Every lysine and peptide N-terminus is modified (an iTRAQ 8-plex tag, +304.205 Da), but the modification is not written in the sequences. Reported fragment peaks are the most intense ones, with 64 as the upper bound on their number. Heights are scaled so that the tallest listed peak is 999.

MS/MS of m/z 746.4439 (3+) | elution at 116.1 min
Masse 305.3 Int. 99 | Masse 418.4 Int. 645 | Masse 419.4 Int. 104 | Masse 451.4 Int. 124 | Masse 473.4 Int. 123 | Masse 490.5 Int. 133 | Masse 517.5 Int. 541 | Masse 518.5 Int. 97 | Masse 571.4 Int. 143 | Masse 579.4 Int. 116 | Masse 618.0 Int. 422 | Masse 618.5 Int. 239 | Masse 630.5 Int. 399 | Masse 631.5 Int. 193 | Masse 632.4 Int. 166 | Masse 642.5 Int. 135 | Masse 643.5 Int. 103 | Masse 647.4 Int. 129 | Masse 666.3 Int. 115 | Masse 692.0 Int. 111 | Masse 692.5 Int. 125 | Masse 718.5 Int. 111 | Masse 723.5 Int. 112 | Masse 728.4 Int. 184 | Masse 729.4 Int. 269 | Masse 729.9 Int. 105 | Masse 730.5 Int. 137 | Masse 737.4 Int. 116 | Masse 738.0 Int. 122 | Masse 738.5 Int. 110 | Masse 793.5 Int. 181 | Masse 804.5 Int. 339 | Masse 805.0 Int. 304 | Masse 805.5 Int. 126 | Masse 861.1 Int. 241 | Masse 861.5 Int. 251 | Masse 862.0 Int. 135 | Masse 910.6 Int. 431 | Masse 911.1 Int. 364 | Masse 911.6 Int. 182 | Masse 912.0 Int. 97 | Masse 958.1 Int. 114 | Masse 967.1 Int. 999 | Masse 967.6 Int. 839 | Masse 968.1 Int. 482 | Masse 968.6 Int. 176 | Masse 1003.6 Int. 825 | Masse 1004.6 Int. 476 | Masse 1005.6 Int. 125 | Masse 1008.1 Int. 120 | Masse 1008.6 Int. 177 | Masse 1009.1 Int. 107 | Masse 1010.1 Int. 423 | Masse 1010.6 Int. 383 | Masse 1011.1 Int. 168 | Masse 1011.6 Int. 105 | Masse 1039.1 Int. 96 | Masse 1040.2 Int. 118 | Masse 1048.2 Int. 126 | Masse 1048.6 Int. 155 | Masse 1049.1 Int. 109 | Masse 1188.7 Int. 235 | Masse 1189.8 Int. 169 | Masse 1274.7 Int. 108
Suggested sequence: LVNNGKPITIFQER [secure]
Modified residues: only the fixed ones; Precursor mass error: -2.4 ppm; Share of listed intensity explained: 35%; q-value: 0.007; Protein: Glyceraldehyde-3-phosphate dehydrogenase (Mir100hgl, M0R660); Protein positions: 94-107; Organism: Rattus norvegicus; Measured neutral mass: 2236.310 Da; Order taken from the database: N3-G5, P7-I8, F11-Q12, E13-R14
Annotation: 579.4: y4, 692.5: y5, 793.5: y6, 1003.6: y8, 718.5: y9^2, 861.1: y12^2, 910.6: y13^2, 418.4: b1, 517.5: b2, 618.0: b6^2, 967.6: b12^2, 419.4: b1 isotope, 518.5: b2 isotope, 1004.6: y8 isotope

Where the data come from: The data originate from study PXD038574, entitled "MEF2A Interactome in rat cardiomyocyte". The sample was sourced from Rattus norvegicus. Conditions of this sample: strain: Sprague Dawley; material: primary neonatal cardiomyocytes; treatment: anti-Flag immunoprecipitation; medium: DMEM/F12 with 10% fetal bovine serum; mixed conditions: 3 Flag-MEF2A transfected and 3 non-transfected control IPs. Proteolysis: trypsin. Tandem mass spectra were obtained on Orbitrap Fusion by means of CID fragmentation. The fragment scans are low resolution (about ±0.5 m/z).